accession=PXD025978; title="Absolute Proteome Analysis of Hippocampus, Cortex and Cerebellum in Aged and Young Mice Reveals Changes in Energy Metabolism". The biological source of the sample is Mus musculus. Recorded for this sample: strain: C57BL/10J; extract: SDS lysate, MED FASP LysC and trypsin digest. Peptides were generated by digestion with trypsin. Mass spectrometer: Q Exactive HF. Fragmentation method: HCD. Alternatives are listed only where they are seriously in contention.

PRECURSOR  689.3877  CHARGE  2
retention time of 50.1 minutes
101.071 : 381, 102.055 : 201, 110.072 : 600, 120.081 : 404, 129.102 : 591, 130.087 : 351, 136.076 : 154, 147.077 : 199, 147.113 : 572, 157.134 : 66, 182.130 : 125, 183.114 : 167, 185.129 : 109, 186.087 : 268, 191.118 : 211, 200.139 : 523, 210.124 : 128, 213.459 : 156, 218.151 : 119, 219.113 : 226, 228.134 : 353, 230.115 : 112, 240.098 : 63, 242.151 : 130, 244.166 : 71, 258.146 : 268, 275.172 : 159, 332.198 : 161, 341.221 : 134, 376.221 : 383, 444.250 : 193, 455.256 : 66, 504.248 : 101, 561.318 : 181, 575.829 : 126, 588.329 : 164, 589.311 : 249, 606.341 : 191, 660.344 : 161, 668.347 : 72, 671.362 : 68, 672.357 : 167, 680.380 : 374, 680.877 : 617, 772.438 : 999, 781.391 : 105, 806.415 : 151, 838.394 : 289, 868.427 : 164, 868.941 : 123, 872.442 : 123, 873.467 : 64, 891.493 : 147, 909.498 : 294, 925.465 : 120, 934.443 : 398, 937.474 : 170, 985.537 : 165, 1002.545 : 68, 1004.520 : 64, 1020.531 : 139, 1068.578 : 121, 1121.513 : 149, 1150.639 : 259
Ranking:
* QVLQHPWITQK [0.99]
Modified residues: none
Elemental formula: C64H100N18O16
Calculated monoisotopic mass: 1376.7565 Da
Cleavages seen: 7 of 10
From protein: Ribosomal protein S6 kinase alpha-1 (Rps6ka1, P18653)
Observed mass: 1376.761 Da
Order not shown by the fragments: Q1-V2, P6-I8
Fragment assignments:
101.071 → a(1)
110.072 → imm(H)
129.102 → y(1)-H2O
130.087 → y(1)-NH3
147.113 → y(1)
200.139 → a(2)
210.124 → b(2)-H2O
228.134 → b(2)
230.115 → internal TQ
242.151 → internal LQ
258.146 → y(2)-NH3
275.172 → y(2)
341.221 → b(3)
376.221 → y(3)
455.256 → y(7)²⁺
575.829 → y(9)²⁺
588.329 → b(5)-H2O
589.311 → b(5)-NH3
606.341 → b(5)
680.380 → parent-H2O²⁺
680.877 → parent-NH3²⁺
772.438 → y(6)
872.442 → b(7)-NH3
891.493 → y(7)-H2O
909.498 → y(7)
985.537 → b(8)-NH3
1002.545 → b(8)
1020.531 → y(8)-NH3
1150.639 → y(9)